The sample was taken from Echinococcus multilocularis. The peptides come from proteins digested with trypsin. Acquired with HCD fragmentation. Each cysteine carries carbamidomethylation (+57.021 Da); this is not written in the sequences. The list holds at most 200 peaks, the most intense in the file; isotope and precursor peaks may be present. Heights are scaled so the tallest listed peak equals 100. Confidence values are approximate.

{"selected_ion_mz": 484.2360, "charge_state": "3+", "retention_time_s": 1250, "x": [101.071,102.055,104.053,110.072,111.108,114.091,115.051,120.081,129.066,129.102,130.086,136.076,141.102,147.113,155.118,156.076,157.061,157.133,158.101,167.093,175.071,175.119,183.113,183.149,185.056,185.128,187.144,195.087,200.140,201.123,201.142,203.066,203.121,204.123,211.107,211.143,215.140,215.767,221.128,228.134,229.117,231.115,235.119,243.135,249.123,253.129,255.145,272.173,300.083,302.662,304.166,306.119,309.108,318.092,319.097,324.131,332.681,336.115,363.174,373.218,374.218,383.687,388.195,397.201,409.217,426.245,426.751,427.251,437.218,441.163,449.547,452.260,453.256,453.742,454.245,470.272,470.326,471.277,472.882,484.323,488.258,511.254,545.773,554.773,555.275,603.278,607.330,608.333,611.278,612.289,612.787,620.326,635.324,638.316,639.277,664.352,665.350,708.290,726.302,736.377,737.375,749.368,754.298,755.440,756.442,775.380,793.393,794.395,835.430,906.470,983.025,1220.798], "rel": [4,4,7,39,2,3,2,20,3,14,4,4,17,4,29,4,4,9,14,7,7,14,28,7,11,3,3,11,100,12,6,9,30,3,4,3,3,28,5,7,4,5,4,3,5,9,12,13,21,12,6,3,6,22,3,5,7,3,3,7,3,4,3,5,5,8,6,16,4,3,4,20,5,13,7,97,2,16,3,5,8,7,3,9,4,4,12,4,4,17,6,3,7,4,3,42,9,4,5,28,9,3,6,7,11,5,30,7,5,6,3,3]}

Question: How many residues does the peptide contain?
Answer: A total of 13 residues.

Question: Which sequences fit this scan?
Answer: NIDSDLEGHPTPR, high

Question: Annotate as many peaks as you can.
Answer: 175.12 y1 +R, 272.17 y2 +P, 373.22 y3 +T, 470.27 y4 +P, 607.33 y5 +H, 304.17 y5^2, 664.35 y6 +G, 332.68 y6^2, 793.39 y7 +E, 397.20 y7^2, 906.47 y8 +L, 453.74 y8^2, 511.25 y9^2 +D, 554.77 y10^2 +S, 612.29 y11^2 +D, 228.13 b2 +NI, 255.15 y2-NH3, 452.26 y4-H2O, 775.38 y7-H2O, 388.20 y7-H2O^2, 545.77 y10-H2O^2, 603.28 y11-H2O^2, 211.11 b2-NH3, 200.14 a2, 167.09 int(GH-CO), 175.07 int(DS-CO), 185.06 int(DS-H2O), 195.09 int(GH), 201.12 int(ID-CO), 203.07 int(DS), 215.14 int(LE-CO), 229.12 int(ID), 235.12 int(HP), 243.14 int(LE), 300.08 int(DSD-H2O), 306.12 int(EGH-H2O), 318.09 int(DSD), 324.13 int(EGH), 102.06 imm(E), 110.07 imm(H), 201.14 a2 M+1, 319.10 int(DSD) M+1, 374.22 y3 M+1, 454.25 y8^2 M+1, 471.28 y4 M+1, 555.28 y10^2 M+1, 608.33 y5 M+1, 612.79 y11^2 M+1, 665.35 y6 M+1, 794.40 y7 M+1

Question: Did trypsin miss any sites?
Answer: No.